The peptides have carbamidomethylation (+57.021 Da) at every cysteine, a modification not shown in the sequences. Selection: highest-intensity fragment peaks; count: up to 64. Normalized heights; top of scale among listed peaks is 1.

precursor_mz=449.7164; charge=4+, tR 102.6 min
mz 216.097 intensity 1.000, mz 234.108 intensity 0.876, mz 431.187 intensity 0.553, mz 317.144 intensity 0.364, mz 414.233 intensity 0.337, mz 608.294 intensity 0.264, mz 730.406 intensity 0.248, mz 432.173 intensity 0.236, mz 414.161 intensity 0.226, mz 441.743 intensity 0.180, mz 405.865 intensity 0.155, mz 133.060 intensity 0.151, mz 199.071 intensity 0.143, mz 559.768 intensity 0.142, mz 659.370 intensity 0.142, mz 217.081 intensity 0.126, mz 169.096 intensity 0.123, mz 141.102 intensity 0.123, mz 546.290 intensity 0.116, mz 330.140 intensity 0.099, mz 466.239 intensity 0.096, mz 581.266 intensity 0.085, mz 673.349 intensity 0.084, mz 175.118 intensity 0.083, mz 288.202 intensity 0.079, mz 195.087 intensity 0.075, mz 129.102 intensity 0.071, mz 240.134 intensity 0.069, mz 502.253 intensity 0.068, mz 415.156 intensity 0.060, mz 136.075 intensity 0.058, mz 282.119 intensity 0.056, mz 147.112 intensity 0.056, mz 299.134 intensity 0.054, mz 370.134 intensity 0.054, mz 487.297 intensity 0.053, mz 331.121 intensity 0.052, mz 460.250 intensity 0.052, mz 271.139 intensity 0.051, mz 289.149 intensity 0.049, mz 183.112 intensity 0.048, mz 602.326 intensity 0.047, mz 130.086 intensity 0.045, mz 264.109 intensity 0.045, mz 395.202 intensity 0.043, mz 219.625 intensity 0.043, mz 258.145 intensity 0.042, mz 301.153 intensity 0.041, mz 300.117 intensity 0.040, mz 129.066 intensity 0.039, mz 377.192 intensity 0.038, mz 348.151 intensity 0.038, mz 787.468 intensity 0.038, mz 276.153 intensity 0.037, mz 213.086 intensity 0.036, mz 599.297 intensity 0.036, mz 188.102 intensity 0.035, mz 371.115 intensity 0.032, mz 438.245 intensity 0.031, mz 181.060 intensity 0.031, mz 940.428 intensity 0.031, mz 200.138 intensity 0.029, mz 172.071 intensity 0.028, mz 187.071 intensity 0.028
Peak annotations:
mz,ion
147.112,y(1) +K
276.153,y(2) +E
502.253,y(8) 2+
559.768,y(9) 2+ +D
608.294,y(10) 2+ +P
405.865,y(10) 3+
195.087,b(2) +GH
282.119,b(3) +S
395.202,b(4) +L
466.239,b(5) +A
581.266,b(6) +D
129.102,y(1)-H2O
130.086,y(1)-NH3
258.145,y(2)-H2O
264.109,b(3)-H2O
377.192,b(4)-H2O
438.245,a(5)
Matches: {"GHSLADPDELRAEQ(+0.98)EK": 0.90}
Cleavages seen: 9 of 15
Precursor neutral mass: 1794.836 Da
Order not shown by the fragments: G1-H2, E9-Q14

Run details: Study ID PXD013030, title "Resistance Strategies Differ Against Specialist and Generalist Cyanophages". Experimental condition: organism: Synechococcus; treatment: cyanophage infection. Enzymatic digestion was performed using trypsin. The fragmentation method was HCD, and the measurements were made on Q Exactive.